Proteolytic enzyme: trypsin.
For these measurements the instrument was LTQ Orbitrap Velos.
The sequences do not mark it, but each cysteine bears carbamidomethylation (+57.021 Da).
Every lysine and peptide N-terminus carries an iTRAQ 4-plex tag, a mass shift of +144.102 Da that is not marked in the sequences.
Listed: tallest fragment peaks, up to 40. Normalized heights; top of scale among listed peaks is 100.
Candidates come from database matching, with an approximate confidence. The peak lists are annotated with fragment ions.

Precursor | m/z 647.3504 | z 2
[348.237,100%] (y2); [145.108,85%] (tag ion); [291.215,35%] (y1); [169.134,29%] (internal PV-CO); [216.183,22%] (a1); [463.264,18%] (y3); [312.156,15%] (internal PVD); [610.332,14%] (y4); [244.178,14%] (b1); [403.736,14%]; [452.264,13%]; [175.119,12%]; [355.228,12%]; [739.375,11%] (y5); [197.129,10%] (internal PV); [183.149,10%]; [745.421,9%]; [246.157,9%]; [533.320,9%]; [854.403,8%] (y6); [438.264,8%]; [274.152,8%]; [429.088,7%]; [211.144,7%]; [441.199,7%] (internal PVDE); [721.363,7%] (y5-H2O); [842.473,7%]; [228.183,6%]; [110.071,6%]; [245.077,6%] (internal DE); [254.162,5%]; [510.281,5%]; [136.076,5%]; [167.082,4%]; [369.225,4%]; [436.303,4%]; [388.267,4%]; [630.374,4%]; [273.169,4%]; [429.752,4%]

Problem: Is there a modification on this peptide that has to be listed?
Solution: No, none to report.

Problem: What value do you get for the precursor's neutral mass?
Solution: 1292.686 Da = 2 × (m/z − 1.00728).

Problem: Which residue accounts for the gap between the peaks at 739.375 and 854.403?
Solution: For a gap of 115.028, the match is aspartate (D), with residue mass 115.027.

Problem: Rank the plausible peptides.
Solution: VPVDEFDGK, 0.99

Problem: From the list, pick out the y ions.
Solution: y1, y2, y3, y4, y5 and y6.

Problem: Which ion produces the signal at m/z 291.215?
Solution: You are looking at y1 at m/z 291.215, which corresponds to the last residue (K), charge 1+.